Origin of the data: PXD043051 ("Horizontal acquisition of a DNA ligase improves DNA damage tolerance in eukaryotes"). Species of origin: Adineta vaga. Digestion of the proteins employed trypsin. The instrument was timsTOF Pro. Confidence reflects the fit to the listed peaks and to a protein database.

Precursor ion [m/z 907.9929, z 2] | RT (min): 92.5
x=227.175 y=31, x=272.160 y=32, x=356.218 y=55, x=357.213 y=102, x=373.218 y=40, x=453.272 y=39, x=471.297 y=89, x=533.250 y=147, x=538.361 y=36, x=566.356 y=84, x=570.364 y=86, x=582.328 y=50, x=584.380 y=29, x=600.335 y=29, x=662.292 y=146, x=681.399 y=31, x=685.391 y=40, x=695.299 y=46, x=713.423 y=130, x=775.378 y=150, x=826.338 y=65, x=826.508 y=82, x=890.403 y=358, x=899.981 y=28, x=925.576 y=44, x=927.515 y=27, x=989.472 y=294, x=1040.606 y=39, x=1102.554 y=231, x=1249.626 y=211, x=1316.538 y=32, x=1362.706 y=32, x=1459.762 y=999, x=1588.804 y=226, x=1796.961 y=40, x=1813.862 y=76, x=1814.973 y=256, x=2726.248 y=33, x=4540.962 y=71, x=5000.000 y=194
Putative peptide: LLEPIFLVDIEC[Carbamidomethyl]PTR - very high, 99%
PTMs: carbamidomethylation on C12
Calculated mass: 1813.9648 Da
Intensity explained: 81%
Cleavages seen: 11 of 14
Assigned peaks:
ion	m/z
y3	373.218
y4	533.250
y5	662.292
y6	775.378
y7	890.403
y8	989.472
y9	1102.554
y10	1249.626
y11	1362.706
y12	1459.762
y13	1588.804
b2	227.175
b3	356.218
b4	453.272
b5	566.356
b6	713.423
b7	826.508
b8	925.576
b9	1040.606
a5	538.361
precursor	1814.973
PIFL internal	471.297
PIFLV internal	570.364
PIFLVD internal	685.391